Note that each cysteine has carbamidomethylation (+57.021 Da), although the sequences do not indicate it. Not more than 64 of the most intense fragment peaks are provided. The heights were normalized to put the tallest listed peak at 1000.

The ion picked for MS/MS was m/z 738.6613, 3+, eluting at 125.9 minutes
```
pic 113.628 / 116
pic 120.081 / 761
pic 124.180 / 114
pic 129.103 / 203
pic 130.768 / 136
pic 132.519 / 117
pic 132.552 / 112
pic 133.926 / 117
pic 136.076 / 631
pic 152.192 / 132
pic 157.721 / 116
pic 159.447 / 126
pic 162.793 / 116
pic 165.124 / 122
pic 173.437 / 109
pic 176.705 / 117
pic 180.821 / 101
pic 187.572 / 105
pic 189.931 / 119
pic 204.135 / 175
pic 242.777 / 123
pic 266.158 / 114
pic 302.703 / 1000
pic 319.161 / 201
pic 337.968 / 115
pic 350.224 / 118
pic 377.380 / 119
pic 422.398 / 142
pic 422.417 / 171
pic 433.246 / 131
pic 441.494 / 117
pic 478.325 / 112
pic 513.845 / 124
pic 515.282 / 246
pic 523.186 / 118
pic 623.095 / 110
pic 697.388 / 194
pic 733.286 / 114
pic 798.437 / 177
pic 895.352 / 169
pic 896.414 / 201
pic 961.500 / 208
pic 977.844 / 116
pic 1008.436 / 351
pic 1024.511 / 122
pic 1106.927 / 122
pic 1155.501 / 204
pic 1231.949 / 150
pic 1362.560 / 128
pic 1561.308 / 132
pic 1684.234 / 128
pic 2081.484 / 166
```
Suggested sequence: DKPM[Oxidation]YDEIFYTLS[Phospho]PVDGK, fairly confident, 90%
Mods: oxidation on M4 and phosphorylation on S13; Cleavages seen: 7 of 17; Taxon: Homo sapiens; Precursor neutral mass: 2212.962 Da; Order not fixed by the main ion series: D1-E7, T11-S13, P14-V15, G17-K18
Peak assignments:
m/z 120.081: imm. F
m/z 129.103: y1-H2O
m/z 136.076: imm. Y
m/z 204.135: y2
m/z 319.161: y3
m/z 515.282: y5
m/z 523.186: internal-PM[Oxidation]YD
m/z 697.388: y7-H3PO4
m/z 798.437: y8-H3PO4
m/z 895.352: b7
m/z 896.414: y8
m/z 961.500: y9-H3PO4
m/z 1008.436: b8
m/z 1155.501: b9

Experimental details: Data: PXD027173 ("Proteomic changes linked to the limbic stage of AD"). Biological source: Homo sapiens. Sample conditions: material: brain tissue, CA1 field of hippocampus; clinical group: Alzheimer's disease (Braak stage III-IV); extract: Fe(III)-IMAC phosphopeptide enrichment. The sample was digested using trypsin. Fragmentation: HCD; instrument: Q Exactive HF.